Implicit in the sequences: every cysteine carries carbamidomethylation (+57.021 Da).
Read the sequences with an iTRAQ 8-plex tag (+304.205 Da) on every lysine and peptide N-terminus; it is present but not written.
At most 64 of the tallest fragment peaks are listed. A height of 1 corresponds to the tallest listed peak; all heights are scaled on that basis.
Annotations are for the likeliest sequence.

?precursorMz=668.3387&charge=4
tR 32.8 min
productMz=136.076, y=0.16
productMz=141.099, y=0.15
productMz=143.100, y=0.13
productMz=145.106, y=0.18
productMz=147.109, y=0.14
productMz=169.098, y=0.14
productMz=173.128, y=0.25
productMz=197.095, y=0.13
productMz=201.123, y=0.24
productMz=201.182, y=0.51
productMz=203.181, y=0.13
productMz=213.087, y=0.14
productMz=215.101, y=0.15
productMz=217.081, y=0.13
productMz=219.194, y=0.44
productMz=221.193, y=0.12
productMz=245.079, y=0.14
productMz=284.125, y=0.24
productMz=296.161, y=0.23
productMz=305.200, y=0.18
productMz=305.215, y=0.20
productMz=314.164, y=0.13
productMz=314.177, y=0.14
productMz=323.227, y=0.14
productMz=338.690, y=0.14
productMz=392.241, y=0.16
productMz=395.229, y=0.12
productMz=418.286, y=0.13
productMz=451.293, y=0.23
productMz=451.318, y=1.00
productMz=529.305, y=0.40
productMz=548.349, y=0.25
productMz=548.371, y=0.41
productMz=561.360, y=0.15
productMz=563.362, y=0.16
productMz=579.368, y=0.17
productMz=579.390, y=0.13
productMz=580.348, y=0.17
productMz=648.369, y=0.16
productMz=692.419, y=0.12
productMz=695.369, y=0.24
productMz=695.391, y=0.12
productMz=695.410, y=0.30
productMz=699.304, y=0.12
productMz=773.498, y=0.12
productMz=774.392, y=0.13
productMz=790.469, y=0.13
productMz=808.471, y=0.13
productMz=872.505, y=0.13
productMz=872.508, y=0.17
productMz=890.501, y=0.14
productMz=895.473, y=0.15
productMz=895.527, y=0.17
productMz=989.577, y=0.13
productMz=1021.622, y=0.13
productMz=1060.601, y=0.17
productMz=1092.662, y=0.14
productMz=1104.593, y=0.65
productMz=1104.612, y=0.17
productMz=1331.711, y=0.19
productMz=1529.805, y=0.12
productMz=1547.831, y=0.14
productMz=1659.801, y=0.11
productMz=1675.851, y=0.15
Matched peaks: 451.318: y1+ +K, 580.348: y2+ +E, 695.391: y3+ +D, 808.471: y4+ +I, 895.527: y5+ +S, 392.241: b1+ +S, 529.305: b2+ +H, 338.690: b3++ +F, 395.229: b4++ +L, 890.501: b5+ +T, 989.577: b6+ +V, 1104.593: b7+ +D, 1331.711: b9+ +LN, 1547.831: b11+ +TD, 774.392: b11++, 790.469: y4-H2O+, 872.505: b5-H2O+, 1529.805: b11-H2O+, 1659.801: b12-NH3+, 648.369: a3+, 305.215: whole tag
Suggested sequence: SHFLTVDLNTDEVSIDEK (prob. 99%)
Molecular formula: C103[13C]14H188N28[15N]2O40 | Theoretical neutral mass: 2669.4009 Da | Explained intensity: 37% | Bonds covered: 14 of 17 | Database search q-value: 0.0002 | Organism: Arachis hypogaea | Stretches of unproven order: L8-N9, T10-D11, E12-V13

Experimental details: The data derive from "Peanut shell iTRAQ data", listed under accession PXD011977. The sample material stems from Arachis hypogaea. Recorded for this sample: run type: fraction series; material: shell; extract: high-pH reversed-phase peptide fraction; itraq channels: mixed treatment conditions. Digested with trypsin. MS used: TripleTOF 5600.